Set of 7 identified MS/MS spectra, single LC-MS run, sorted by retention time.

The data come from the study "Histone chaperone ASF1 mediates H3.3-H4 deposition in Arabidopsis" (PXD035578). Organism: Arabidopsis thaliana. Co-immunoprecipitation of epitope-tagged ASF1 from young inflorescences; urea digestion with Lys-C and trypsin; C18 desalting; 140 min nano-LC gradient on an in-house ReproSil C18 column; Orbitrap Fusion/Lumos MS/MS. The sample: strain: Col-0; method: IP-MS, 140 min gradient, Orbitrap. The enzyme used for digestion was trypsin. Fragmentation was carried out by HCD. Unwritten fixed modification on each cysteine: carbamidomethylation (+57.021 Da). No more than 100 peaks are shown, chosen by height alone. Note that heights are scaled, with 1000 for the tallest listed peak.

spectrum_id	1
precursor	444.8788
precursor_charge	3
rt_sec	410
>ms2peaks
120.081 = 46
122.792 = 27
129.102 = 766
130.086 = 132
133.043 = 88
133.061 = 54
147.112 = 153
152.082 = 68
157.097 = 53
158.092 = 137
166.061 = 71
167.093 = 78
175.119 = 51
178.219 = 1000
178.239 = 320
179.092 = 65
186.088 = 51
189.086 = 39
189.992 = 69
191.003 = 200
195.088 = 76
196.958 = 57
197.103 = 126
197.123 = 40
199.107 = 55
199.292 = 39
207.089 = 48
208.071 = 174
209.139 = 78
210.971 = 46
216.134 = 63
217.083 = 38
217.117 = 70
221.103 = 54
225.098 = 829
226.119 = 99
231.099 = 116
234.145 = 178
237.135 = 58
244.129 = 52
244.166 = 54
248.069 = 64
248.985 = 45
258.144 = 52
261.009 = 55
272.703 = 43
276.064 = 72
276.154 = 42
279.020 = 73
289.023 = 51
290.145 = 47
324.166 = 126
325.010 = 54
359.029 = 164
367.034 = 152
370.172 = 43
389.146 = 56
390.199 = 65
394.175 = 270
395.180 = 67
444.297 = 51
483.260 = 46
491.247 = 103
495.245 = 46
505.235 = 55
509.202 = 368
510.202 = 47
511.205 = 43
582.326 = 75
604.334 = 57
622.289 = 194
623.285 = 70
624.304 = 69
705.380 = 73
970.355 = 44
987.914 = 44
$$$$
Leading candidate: SHVGSDKIDCSK (prob. 0.99)
Matched peaks:
- y_1, 147.112
- y_2, 234.145
- y_3, 394.175
- y_4, 509.202
- y_5, 622.289
- y_9 2+, 505.235
- b_2, 225.098
- b_3, 324.166
- y_1-H2O, 129.102
- y_1-NH3, 130.086
- y_2-H2O, 216.134
- y_2-NH3, 217.117
- b_2-H2O, 207.089
- a_2, 197.103
- int VGS-H2O, 226.119
- int VGS, 244.129
- int IDC, 389.146
- imm(C(cam)), 133.043
- y_3 isotope, 395.180
- y_4 isotope, 510.202
Likely interfering peptide: NATLTNEK (2+, m/z 445.73): b_2 186.088, y_2 276.154, y_3 390.199, y_4 491.247, y_5 604.334, y_6 705.380

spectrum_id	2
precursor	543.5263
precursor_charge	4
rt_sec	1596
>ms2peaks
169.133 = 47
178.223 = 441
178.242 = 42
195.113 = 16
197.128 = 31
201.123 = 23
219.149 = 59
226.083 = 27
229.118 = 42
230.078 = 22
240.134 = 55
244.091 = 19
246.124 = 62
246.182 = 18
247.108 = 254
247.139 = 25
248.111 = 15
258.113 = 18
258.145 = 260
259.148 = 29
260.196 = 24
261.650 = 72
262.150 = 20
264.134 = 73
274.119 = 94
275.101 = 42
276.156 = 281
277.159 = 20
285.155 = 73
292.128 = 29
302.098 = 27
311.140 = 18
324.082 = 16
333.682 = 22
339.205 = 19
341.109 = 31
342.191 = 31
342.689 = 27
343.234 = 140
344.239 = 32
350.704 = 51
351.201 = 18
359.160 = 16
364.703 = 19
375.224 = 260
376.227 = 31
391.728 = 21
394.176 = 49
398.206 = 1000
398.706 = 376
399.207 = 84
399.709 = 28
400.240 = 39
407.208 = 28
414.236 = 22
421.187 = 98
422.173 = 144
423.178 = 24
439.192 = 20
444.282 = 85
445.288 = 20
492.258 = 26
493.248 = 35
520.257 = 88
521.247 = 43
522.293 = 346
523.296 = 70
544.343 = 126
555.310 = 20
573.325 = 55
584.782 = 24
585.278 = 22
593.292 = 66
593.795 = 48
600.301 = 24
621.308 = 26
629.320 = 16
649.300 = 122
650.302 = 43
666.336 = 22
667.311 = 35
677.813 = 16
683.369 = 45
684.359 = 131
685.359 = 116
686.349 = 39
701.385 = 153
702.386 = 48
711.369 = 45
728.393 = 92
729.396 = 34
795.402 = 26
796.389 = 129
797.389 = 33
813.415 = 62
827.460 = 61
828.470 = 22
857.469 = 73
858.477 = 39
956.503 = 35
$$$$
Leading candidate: KKEENVVENDEGVQETPVK (prob. 0.99)
Matched peaks:
- y_2, 246.182
- y_3, 343.234
- y_4, 444.282
- y_5, 573.325
- y_6, 701.385
- y_6 2+, 351.201
- y_8, 857.469
- b_4 2+, 258.145
- b_5, 629.320
- b_6, 728.393
- b_6 2+, 364.703
- b_7, 827.460
- b_7 2+, 414.236
- b_8, 956.503
- b_10 2+, 593.292
- y_5-H2O, 555.310
- y_6-H2O, 683.369
- y_6-NH3, 684.359
- y_6-H2O 2+, 342.191
- y_7-H2O 2+, 391.728
- b_6-NH3, 711.369
- b_10-NH3 2+, 584.782
- b_11-NH3 2+, 649.300
- b_12-NH3 2+, 677.813
- int GVQ, 285.155
- int DEG, 302.098
- y_6-H2O 2+ isotope, 342.689
- y_3 isotope, 344.239
- y_4 isotope, 445.288
- b_10 2+ isotope, 593.795
- y_6-NH3 isotope, 685.359
- y_6 isotope, 702.386
- b_6 isotope, 729.396
- b_7 isotope, 828.470
- y_8 isotope, 858.477

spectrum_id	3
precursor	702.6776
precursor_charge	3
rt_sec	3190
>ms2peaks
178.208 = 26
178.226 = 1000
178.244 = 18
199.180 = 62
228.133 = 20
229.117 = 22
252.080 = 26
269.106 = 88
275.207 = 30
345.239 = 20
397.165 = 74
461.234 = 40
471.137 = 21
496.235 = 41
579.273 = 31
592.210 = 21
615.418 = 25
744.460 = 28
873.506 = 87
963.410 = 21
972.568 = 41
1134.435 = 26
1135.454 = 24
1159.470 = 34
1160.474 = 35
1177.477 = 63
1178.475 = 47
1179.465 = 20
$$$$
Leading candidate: MHQVTYSDGDVEELNLKK (prob. 0.90)
Matched peaks:
- y_2, 275.207
- y_5, 615.418
- y_6, 744.460
- y_7, 873.506
- y_8, 972.568
- b_2, 269.106
- b_3, 397.165
- b_4, 496.235
- b_5-H2O, 579.273

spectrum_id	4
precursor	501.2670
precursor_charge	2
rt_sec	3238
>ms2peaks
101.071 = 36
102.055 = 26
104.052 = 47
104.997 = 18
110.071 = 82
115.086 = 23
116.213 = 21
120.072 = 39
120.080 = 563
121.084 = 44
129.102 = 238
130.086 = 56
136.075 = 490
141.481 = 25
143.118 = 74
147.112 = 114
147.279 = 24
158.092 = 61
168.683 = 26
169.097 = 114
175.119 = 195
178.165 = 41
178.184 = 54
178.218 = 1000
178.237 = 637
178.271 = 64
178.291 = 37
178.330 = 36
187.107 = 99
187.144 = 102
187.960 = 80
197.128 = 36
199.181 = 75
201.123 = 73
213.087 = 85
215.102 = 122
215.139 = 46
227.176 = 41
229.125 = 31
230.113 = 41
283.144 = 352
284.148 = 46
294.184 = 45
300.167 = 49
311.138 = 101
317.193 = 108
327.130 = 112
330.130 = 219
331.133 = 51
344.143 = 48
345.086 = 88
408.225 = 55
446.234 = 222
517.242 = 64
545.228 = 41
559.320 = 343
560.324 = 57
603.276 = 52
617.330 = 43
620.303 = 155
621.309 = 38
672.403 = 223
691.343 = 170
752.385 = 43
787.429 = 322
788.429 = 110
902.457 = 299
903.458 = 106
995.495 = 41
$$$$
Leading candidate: VDDLLEAAR (prob. 0.99)
Matched peaks:
- y_1, 175.119
- y_3, 317.193
- y_4, 446.234
- y_5, 559.320
- y_6, 672.403
- y_7, 787.429
- y_8, 902.457
- b_2, 215.102
- b_3, 330.130
- y_1-NH3, 158.092
- y_3-NH3, 300.167
- a_2, 187.107
- int DDL, 344.143
- imm(E), 102.055
- b_3 isotope, 331.133
- y_5 isotope, 560.324
- y_7 isotope, 788.429
- y_8 isotope, 903.458

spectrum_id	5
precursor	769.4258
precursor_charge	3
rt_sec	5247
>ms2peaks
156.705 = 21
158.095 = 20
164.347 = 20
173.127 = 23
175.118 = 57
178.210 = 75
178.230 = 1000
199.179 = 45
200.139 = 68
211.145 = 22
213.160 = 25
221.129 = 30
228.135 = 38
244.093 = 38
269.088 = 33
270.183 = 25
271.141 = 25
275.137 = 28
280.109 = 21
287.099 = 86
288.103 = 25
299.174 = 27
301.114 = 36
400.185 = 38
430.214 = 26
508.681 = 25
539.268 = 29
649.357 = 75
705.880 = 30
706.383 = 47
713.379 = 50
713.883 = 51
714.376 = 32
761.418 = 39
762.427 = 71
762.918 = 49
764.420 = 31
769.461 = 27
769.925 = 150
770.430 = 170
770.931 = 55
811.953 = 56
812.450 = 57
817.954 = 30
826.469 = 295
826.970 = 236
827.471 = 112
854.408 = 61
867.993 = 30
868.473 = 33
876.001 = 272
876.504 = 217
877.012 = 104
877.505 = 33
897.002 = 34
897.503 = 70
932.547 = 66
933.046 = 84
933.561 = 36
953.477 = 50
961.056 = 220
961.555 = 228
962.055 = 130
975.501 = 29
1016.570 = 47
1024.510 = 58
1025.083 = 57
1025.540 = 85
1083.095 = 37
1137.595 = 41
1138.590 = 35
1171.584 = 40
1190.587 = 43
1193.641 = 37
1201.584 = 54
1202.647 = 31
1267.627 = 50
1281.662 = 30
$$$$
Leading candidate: AADQGLVILQSPTVGYFRRSK (prob. 0.90)
Matched peaks:
- y_11 2+, 649.357
- y_12 2+, 713.379
- y_14 2+, 826.469
- y_15 2+, 876.001
- y_16 2+, 932.547
- y_17 2+, 961.056
- y_18 2+, 1025.083
- b_12, 1193.641
- y_13-NH3 2+, 761.418
- y_14-NH3 2+, 817.954
- y_18-NH3 2+, 1016.570
- int GLV, 270.183
- int QGL, 299.174
- int DQG, 301.114
- y_12 2+ isotope, 713.883
- y_14 2+ isotope, 826.970
- y_14 2+ 2nd isotope, 827.471
- y_15 2+ isotope, 876.504
- y_15 2+ 2nd isotope, 877.012
- y_16 2+ isotope, 933.046
- y_17 2+ isotope, 961.555
- y_17 2+ 2nd isotope, 962.055

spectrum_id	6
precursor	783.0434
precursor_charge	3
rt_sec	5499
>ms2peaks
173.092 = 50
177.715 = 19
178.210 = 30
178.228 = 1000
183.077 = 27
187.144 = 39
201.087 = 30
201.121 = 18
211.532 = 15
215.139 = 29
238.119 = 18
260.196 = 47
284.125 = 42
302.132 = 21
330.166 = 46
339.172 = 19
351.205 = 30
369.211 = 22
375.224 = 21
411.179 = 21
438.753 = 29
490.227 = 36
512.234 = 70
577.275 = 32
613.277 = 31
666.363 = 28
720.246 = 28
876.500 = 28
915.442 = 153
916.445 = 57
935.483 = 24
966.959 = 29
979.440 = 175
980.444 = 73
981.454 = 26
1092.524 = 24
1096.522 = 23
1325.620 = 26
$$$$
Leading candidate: EATLDILTTHCIPSAM[Oxidation]SDDLK (prob. 0.90)
Matched peaks:
- y_2, 260.196
- y_3, 375.224
- y_5, 577.275
- y_9, 979.440
- y_9 2+, 490.227
- y_10, 1092.524
- y_17 2+, 966.959
- b_2, 201.087
- b_3, 302.132
- y_9-CH4SO, 915.442
- y_12-CH4SO, 1325.620
- b_2-H2O, 183.077
- b_3-H2O, 284.125
- b_5-H2O, 512.234
- a_2, 173.092
- int TLD, 330.166
- int IPSA, 369.211
- int HCI, 411.179
- y_9-CH4SO isotope, 916.445
- y_9 isotope, 980.444
- y_9 2nd isotope, 981.454

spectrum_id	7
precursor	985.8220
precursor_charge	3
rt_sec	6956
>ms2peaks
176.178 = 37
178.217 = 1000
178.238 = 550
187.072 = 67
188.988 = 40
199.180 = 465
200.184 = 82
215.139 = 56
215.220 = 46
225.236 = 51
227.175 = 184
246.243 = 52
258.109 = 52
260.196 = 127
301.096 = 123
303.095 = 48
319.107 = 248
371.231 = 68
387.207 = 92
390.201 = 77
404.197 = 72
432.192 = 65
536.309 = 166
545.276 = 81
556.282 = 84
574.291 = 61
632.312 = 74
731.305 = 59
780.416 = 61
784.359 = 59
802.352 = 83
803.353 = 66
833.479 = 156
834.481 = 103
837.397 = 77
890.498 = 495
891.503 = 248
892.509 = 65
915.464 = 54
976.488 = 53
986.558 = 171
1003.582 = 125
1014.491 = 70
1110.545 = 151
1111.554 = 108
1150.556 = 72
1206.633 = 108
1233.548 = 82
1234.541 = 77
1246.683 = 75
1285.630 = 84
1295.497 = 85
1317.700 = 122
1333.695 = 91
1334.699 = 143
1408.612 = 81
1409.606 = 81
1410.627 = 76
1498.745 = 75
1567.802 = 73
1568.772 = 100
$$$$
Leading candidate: IICSAISNTGSHFAYSDQIGPSLFELK (prob. 0.90)
Matched peaks:
- y_2, 260.196
- y_4, 536.309
- y_7, 833.479
- y_8, 890.498
- y_9, 1003.582
- y_12, 1333.695
- y_14, 1567.802
- b_2, 227.175
- b_3, 387.207
- b_5, 545.276
- y_3-H2O, 371.231
- a_2, 199.180
- int CSA-H2O, 301.096
- int CSA, 319.107
- int LFE, 390.201
- int ICSA, 432.192
- int PSLFE, 574.291
- a_2 isotope, 200.184
- y_7 isotope, 834.481
- y_8 isotope, 891.503
- y_8 2nd isotope, 892.509
- y_12 isotope, 1334.699